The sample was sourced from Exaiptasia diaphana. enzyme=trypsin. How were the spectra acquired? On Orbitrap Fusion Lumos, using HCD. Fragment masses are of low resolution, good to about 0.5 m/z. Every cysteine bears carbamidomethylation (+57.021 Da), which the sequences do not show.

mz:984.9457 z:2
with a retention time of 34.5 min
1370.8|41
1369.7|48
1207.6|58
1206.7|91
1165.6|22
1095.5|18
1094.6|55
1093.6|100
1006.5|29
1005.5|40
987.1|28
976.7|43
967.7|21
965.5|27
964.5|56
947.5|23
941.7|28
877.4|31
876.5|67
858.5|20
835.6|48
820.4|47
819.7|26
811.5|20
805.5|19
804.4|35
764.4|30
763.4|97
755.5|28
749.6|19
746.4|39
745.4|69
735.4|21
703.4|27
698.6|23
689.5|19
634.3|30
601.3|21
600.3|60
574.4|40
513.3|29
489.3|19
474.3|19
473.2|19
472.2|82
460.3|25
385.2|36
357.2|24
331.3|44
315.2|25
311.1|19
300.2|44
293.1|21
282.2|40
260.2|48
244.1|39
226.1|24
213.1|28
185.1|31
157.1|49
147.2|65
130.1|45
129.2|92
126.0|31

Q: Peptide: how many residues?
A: The peptide has 17 residues.

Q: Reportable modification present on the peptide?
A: No modifications to list.

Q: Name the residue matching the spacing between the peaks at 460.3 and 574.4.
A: The spacing of 114.1 matches asparagine (N), whose residue mass is 114.0.

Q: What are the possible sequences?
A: SPDGDKYIECTENEAIK (99%)

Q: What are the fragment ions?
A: y1-H2O 129.2 | y1 147.2 | a2 157.1 | b2 185.1 | y2 260.2 | b3-H2O 282.2 | b3 300.2 | y3 331.3 | b4 357.2 | y4 460.3 | b5 472.2 | b5 iso1 473.2 | y5 574.4 | b6 600.3 | b6 iso1 601.3 | b12²⁺ 698.6 | y6 703.4 | a7 735.4 | b7-H2O 745.4 | b7-H2O iso1 746.4 | y12²⁺ 749.6 | b13²⁺ 755.5 | b7 763.4 | b7 iso1 764.4 | y7 804.4 | y7 iso1 805.5 | y14²⁺ 835.6 | b8-H2O 858.5 | b8 876.5 | b8 iso1 877.4 | y16²⁺ 941.7 | y8-NH3 947.5 | y8 964.5 | y8 iso1 965.5 | b9 1005.5 | b9 iso1 1006.5 | y9 1093.6 | y9 iso1 1094.6 | b10 1165.6 | y10 1206.7 | y10 iso1 1207.6 | y11 1369.7 | y11 iso1 1370.8

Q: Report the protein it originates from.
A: Myotrophin (A0A913YBT8), residues 97 to 113.